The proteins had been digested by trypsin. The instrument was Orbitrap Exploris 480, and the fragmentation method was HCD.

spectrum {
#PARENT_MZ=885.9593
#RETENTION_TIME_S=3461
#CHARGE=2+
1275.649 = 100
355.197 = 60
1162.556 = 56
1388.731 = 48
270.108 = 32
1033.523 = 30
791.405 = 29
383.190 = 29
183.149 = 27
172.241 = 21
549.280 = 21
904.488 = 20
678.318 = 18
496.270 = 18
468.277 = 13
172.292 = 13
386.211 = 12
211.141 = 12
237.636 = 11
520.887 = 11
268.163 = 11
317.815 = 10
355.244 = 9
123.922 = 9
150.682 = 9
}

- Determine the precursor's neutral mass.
  1769.904 Da, from (m/z − 1.00728) × 2.

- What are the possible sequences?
  DGPIILEELLEYGGPR
How sure: almost certain, 99%

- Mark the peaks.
  386.211 (y4), 549.280 (y5), 678.318 (y6), 791.405 (y7), 904.488 (y8), 1033.523 (y9), 1162.556 (y10), 1275.649 (y11), 1388.731 (y12), 270.108 (b3), 383.190 (b4), 496.270 (b5), 355.197 (a4), 468.277 (a5), 183.149 (PI-CO internal), 211.141 (PI internal), 268.163 (GPI internal)

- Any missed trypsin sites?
  None present.

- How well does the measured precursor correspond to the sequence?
  The m/z calculates to 885.9673, so the error is -9.0 ppm.

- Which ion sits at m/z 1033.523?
  m/z 1033.523 is assigned as y9, that is, the last 9 residues (ELLEYGGPR), charge 1+.

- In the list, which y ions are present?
  y4, y5, y6, y7, y8, y9, y10, y11 and y12.